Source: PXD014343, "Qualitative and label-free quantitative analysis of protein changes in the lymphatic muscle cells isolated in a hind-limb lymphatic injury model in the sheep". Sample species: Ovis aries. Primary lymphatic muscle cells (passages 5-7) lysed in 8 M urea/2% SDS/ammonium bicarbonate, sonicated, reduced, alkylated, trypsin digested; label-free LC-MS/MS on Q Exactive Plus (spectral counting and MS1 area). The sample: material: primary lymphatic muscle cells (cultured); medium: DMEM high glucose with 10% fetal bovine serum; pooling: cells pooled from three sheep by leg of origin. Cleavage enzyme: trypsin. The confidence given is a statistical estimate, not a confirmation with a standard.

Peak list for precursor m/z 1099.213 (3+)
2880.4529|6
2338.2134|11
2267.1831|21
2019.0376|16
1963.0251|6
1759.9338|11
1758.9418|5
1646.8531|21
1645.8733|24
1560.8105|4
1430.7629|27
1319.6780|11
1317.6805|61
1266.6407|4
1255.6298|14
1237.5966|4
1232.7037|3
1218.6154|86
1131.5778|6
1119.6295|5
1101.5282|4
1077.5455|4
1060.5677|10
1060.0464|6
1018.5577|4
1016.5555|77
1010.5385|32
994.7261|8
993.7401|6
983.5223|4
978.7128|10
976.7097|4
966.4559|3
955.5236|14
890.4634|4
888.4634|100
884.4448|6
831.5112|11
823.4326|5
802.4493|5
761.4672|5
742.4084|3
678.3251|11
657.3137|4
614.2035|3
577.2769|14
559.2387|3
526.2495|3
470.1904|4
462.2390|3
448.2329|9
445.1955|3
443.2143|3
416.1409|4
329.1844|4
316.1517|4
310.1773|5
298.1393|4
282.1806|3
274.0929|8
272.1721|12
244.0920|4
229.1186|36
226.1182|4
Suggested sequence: none found
Neutral mass: 3294.617 Da